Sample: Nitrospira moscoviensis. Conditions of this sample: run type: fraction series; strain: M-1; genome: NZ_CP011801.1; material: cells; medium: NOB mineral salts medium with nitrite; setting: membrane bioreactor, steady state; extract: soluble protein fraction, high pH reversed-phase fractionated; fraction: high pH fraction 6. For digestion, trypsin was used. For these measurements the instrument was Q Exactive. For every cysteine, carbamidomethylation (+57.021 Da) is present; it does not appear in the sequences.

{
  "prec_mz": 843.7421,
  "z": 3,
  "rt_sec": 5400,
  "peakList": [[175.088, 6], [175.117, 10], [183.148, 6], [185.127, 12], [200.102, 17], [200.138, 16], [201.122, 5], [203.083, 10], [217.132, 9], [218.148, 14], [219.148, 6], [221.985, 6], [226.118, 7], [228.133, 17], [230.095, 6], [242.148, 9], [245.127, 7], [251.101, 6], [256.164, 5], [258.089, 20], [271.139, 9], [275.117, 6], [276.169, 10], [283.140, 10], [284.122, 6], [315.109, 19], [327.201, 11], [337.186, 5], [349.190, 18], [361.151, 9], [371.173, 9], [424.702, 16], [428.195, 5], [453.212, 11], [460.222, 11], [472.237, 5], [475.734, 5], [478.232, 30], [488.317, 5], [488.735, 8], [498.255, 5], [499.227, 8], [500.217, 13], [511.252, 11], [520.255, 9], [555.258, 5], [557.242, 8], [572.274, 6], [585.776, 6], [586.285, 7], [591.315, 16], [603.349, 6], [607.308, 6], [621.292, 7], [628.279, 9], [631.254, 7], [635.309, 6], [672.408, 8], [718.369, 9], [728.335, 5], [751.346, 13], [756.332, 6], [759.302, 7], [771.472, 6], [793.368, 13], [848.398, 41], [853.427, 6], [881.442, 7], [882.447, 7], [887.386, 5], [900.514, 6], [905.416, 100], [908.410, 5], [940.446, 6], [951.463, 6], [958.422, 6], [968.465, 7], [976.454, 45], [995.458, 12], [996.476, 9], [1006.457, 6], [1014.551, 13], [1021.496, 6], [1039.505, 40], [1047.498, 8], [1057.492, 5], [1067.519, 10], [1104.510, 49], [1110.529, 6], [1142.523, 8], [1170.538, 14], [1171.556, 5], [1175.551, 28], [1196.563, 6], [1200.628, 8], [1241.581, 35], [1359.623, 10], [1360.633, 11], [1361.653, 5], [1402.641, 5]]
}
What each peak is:
mz,ion
175.088,internal AM-CO
185.127,internal AI
200.102,internal AGA
200.138,y2-H2O+
201.122,y2-NH3+
203.083,internal AM
218.148,y2+
219.148,a2+
226.118,internal AGP
230.095,internal PC-CO
242.148,internal IAG
251.101,internal YS
256.164,internal AIA
258.089,internal PC
271.139,internal AGAA
276.169,internal FK
315.109,internal GPC
349.190,y3+
361.151,internal SAMA
371.173,internal PCI
424.702,y7++
428.195,internal GPCI
453.212,y8++
460.222,y4-H2O+
472.237,internal KIDD
475.734,b8-H2O++
478.232,y4+
488.317,b4+
488.735,y9++
500.217,internal PCIE
511.252,b9-H2O++
520.255,b9++
585.776,b10++
591.315,y5+
603.349,b5+
621.292,b11++
631.254,internal PCIEM
718.369,b6+
751.346,y6+
848.398,y7+
881.442,b7+
882.447,b7+ iso1
905.416,y8+
968.465,b8+
976.454,y9+
1021.496,b9-H2O+
1039.505,b9+
1047.498,y10+
1104.510,y11+
1170.538,b10+
1175.551,y12+
1241.581,b11+
Rank 1: VFKIDDYSAMAIAGAAGPCIEMAK
Chance of being right: 99%
PTMs: only the fixed ones; Elemental formula: C111H177N27O34S3; Mass error: -2.7 ppm; Intensity explained: 69%; Bonds covered: 19 of 23; Taxon: Nitrospira moscoviensis; Neutral mass: 2528.204 Da; Residues whose order the peaks leave open: V1-I4, A23-K24